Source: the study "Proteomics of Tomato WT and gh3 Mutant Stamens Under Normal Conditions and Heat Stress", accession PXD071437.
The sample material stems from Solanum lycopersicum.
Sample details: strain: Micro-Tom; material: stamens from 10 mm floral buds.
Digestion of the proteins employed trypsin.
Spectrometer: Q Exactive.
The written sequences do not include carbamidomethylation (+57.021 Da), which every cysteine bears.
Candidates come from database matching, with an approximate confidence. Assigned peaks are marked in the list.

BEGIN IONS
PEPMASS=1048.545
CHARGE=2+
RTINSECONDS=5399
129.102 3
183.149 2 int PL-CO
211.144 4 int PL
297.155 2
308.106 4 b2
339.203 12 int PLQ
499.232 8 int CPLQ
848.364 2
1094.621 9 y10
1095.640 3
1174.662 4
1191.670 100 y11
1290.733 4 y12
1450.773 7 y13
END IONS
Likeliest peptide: FCPLQCVPPPPVLSSELR (prob. 0.90)
Chemical formula: C94H150N24O26S2
Calculated mass: 2095.0595 Da
Backbone bonds with an ion: 5 of 17